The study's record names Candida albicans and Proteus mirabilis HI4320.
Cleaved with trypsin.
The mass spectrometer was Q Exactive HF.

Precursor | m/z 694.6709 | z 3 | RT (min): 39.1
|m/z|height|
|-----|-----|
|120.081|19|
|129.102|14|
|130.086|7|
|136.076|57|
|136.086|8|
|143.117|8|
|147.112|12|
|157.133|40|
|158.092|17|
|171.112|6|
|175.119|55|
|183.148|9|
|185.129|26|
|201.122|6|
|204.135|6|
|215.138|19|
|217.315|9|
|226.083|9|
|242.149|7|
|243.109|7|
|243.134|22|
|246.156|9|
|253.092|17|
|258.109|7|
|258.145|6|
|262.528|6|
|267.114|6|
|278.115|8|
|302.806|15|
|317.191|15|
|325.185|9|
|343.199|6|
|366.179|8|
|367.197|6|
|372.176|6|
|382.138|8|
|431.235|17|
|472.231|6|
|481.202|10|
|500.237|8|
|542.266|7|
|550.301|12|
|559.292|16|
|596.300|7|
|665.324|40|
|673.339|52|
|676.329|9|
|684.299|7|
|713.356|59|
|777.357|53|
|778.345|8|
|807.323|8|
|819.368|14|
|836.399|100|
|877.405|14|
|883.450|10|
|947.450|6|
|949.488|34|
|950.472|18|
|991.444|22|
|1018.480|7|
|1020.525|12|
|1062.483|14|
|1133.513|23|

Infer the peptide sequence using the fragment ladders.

Since the precursor at m/z 694.6709 has charge 3+, its neutral mass is 2080.991 Da.

The y ladder begins at 19.018 (water plus a proton) and is read from the C-terminus:
y1 175.119: +156.101 = R
y2 246.156: +71.037 = A
y3 317.191: +71.035 = A
y4 431.235: +114.044 = N
y5 559.292: +128.057 = Q
y6 673.339: +114.047 = N
y7 836.399: +163.060 = Y
y8 949.488: +113.089 = L/I
y9 1020.525: +71.037 = A
Last y ion to whole peptide (MH+): 1061.47 = a gap (residues unknown)

b series, read from the N-terminus, beginning at a proton (1.007):
b2 185.129: +184.122 = possibly A + L/I
b 550.301: +365.172 = a gap (residues unknown)
b 665.324: +115.023 = D
b 877.405: +212.081 = possibly D + P
b 991.444: +114.039 = N
b 1062.483: +71.039 = A
b 1133.513: +71.030 = A

Together the steps give <184.122><365.172>D<212.081>NAALYNQNAAR, with each open stretch written as its mass. Read L as L or I.

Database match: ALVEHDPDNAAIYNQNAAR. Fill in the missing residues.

Gap 184.122 -> AL (184.121)
Gap 365.172 -> VEH (365.170)
Gap 212.081 -> PD (212.080)
The peptide's calculated mass is 2080.993 Da.

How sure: confident, 99%
Interpreted peaks: 136.076: immonium Y, 157.133: a2, 158.092: y1-NH3, 175.119: y1, 185.129: b2, 243.109: int NQ, 246.156: y2, 253.092: int HD, 278.115: int YN, 317.191: y3, 366.179: int VEH, 382.138: int EHD, 431.235: y4, 481.202: int VEHD, 542.266: y5-NH3, 550.301: b5, 559.292: y5, 665.324: b6, 673.339: y6, 819.368: y7-NH3, 836.399: y7, 877.405: b8, 949.488: y8, 991.444: b9, 1020.525: y9, 1062.483: b10, 1133.513: b11